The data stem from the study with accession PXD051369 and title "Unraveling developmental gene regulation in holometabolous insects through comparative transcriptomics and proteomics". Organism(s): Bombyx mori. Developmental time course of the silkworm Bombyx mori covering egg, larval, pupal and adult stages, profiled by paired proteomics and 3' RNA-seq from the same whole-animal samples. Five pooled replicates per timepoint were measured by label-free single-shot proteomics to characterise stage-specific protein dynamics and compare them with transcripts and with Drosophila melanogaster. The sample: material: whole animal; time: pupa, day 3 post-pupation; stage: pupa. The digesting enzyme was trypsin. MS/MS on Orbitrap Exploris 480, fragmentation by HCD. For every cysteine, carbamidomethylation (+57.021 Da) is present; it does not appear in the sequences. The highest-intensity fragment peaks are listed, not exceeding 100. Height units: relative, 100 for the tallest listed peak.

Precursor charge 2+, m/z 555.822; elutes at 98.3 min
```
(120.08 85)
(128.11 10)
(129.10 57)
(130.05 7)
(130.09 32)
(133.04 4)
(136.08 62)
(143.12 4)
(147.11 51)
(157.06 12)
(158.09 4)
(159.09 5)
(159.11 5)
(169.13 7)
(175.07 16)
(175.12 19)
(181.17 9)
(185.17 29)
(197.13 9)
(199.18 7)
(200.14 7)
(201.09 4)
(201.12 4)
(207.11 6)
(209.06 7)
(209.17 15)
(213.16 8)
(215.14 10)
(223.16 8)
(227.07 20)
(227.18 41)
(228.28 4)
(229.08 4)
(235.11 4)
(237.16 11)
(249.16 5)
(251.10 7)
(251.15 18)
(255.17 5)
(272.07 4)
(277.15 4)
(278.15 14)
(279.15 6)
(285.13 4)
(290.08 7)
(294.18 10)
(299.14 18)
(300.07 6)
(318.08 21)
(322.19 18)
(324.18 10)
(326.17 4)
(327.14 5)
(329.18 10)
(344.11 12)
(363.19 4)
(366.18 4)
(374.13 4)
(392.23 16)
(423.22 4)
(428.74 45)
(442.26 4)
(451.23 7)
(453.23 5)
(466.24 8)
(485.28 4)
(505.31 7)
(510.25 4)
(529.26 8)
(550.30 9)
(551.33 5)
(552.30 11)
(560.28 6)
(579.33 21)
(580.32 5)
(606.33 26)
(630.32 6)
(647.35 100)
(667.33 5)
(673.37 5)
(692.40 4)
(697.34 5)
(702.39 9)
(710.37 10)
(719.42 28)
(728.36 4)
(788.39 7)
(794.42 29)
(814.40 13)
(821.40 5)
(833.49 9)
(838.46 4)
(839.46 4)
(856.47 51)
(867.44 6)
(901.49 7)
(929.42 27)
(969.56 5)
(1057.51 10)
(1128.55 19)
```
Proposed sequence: (ac)-VIHLTNLMK, probability 85%
Modifications: acetylation on the N-terminus
Formula: C50H87N13O13S
Share of listed intensity explained: 33%
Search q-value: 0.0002
Order taken from the database: T5-L7
Assigned peaks: y1-H2O 129.10, y1-NH3 130.09, y1 147.11, a2 227.18, b2-H2O 237.16, b2 255.17, y2 278.15, int. LTN 329.18, b3 392.23, y7++ 428.74, int. LTNL 442.26, int. HLTN 466.24, y8++ 485.28, b4 505.31, y5 606.33, b6-H2O 702.39, y6 719.42, b7 833.49, y7-H2O 838.46, y7-H2O isotope 839.46, y7 856.47, y8 969.56